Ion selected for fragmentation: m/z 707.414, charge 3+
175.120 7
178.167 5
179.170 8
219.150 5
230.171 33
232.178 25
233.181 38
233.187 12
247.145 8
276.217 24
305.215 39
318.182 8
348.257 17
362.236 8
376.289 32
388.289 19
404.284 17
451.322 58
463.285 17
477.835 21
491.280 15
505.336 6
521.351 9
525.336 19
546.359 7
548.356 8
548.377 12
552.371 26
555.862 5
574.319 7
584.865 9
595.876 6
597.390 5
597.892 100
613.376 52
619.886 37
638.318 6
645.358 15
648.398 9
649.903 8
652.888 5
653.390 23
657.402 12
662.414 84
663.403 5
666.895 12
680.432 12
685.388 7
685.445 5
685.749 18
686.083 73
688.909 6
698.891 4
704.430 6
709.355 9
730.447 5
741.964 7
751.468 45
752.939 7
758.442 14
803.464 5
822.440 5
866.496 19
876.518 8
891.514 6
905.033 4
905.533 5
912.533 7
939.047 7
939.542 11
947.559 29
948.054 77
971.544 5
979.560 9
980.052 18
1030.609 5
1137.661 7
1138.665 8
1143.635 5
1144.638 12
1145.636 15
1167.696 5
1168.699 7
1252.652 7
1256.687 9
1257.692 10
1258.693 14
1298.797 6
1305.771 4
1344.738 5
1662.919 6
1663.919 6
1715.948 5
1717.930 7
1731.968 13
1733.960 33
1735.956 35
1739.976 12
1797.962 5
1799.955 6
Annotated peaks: 451.32 is y(1) +K[TMTpro] | 552.37 is y(2) +T | 680.43 is y(3) +Q | 751.47 is y(4) +A | 866.50 is y(5) +D | 1298.80 is y(6) +K[TMTpro] | 649.90 is y(6)++ | 741.96 is y(8)++ +AI | 362.24 is b(1) +[TMTpro]-G | 491.28 is b(2) +E | 638.32 is b(3) +M[Oxidation] | 709.36 is b(4) +A | 822.44 is b(5) +I | 685.39 is b(7)++ +K[TMTpro]D | 662.41 is y(3)-H2O | 663.40 is y(3)-NH3 | 574.32 is b(3)-CH4SO | 645.36 is b(4)-CH4SO | 758.44 is b(5)-CH4SO | 1305.77 is b(7)-CH4SO | 463.29 is a(2) | 686.08 is prec-CH4SO+++ | 305.22 is intact tag
Peptide call: [TMTpro]-GEM[Oxidation]AIK[TMTpro]DAQTK[TMTpro]
How sure: 0.99
Mods: a TMTpro tag on the N-terminus, oxidation on M3, a TMTpro tag on K6 and a TMTpro tag on K11
Intensity explained: 31%
Taxon: Mus musculus
Order not shown by the fragments: none

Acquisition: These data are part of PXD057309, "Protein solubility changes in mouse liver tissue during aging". The origin of the sample is Mus musculus. The sample: run type: fraction series; material: liver; fraction: 40. Peptides were produced with trypsin as the protease. Acquired on Orbitrap Exploris 480 with HCD.